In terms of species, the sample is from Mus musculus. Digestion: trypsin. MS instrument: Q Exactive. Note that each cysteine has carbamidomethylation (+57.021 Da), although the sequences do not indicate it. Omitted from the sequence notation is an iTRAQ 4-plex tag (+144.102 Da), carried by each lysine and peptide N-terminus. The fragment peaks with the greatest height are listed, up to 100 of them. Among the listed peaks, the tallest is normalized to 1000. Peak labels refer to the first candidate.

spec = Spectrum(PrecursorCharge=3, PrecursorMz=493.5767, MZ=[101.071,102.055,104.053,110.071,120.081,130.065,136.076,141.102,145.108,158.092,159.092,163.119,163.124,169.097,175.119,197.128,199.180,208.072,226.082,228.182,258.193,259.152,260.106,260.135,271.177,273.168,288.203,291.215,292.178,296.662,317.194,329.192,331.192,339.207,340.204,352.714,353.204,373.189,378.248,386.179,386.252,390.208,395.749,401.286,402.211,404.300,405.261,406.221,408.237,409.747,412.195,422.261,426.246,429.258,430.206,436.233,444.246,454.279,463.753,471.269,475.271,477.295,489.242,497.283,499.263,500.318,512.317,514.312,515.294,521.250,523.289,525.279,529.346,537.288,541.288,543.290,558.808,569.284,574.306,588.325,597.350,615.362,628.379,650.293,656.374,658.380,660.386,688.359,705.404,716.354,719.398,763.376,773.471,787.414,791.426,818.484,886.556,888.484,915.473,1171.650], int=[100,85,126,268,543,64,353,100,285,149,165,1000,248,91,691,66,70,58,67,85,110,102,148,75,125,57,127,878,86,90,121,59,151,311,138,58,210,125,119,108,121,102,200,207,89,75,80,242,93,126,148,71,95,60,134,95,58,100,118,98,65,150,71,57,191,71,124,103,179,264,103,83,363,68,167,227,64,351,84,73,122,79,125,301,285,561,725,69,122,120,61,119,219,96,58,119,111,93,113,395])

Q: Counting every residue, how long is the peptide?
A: 10 residues in total.

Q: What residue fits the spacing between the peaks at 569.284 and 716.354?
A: The distance between the peaks is 147.070, which fits the residue mass of phenylalanine (F), 147.068.

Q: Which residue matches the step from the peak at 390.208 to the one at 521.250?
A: Observed 131.042, residue mass 131.040, matched to methionine (M).

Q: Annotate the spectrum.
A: [(175.119, "y1 +R"), (390.208, "y3 +NT"), (521.250, "y4 +M"), (650.293, "y5 +E"), (763.376, "y6 +L"), (259.152, "b1 +N"), (406.221, "b2 +F"), (569.284, "b3 +Y"), (716.354, "b4 +F"), (158.092, "y1-NH3"), (541.288, "a3"), (688.359, "a4"), (102.055, "imm. E"), (104.053, "imm. M"), (120.081, "imm. F"), (136.076, "imm. Y"), (145.108, "tag ion")]

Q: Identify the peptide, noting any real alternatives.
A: NFYFLEMNTR
Assignment confidence: 0.99

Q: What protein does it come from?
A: Propionyl-CoA carboxylase alpha chain, mitochondrial (Pcca, Q91ZA3), residues 340 to 349.

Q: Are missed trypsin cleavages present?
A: The peptide contains none.